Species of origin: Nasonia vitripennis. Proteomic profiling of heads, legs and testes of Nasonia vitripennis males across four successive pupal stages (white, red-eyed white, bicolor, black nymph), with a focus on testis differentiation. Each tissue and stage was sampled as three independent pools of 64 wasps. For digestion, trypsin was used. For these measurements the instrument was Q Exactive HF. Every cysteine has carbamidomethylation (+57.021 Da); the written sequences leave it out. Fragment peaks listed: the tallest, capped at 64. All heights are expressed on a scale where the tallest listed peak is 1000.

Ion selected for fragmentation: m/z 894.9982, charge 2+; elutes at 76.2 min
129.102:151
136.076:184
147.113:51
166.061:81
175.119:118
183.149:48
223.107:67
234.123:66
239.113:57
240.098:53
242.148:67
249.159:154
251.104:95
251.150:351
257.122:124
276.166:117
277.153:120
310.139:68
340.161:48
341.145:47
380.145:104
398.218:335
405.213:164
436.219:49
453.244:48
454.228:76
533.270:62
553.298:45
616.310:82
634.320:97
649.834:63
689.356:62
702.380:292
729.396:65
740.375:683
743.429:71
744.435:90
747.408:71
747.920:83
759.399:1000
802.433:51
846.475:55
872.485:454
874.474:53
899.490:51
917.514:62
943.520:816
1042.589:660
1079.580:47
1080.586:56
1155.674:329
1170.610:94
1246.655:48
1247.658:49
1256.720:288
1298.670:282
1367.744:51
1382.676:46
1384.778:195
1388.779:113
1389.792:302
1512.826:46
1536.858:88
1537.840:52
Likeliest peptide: YLQQTLVAIGPSLETR
Probability correct: 99%
Runners-up: none close
Molecular formula: C80H133N21O25; Precursor mass error: +2.1 ppm; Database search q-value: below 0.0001; Measured neutral mass: 1787.982 Da; Residues whose order the peaks leave open: Y1-L2, P11-L13
Annotation:
129.102:151 [unknown]
136.076:184 [imm. Y]
147.113:51 [unknown]
166.061:81 [unknown]
175.119:118 [y(1)]
183.149:48 [unknown]
223.107:67 [unknown]
234.123:66 [unknown]
239.113:57 [unknown]
240.098:53 [unknown]
242.148:67 [int. LQ]
249.159:154 [a(2)]
251.104:95 [unknown]
251.150:351 [unknown]
257.122:124 [int. QQ]
276.166:117 [y(2)]
277.153:120 [b(2)]
310.139:68 [unknown]
340.161:48 [unknown]
341.145:47 [unknown]
380.145:104 [unknown]
398.218:335 [unknown]
405.213:164 [b(3)]
436.219:49 [unknown]
453.244:48 [unknown]
454.228:76 [unknown]
533.270:62 [b(4)]
553.298:45 [unknown]
616.310:82 [b(5)-H2O]
634.320:97 [b(5)]
649.834:63 [unknown]
689.356:62 [unknown]
702.380:292 [y(6)]
729.396:65 [b(6)-H2O]
740.375:683 [unknown]
743.429:71 [unknown]
744.435:90 [unknown]
747.408:71 [b(6)]
747.920:83 [y(14)-H2O++]
759.399:1000 [y(7)]
802.433:51 [unknown]
846.475:55 [b(7)]
872.485:454 [y(8)]
874.474:53 [unknown]
899.490:51 [b(8)-H2O]
917.514:62 [b(8)]
943.520:816 [y(9)]
1042.589:660 [y(10)]
1079.580:47 [unknown]
1080.586:56 [unknown]
1155.674:329 [y(11)]
1170.610:94 [unknown]
1246.655:48 [unknown]
1247.658:49 [unknown]
1256.720:288 [y(12)]
1298.670:282 [unknown]
1367.744:51 [b(13)-NH3]
1382.676:46 [unknown]
1384.778:195 [b(13)]
1388.779:113 [unknown]
1389.792:302 [unknown]
1512.826:46 [y(14)]
1536.858:88 [unknown]
1537.840:52 [unknown]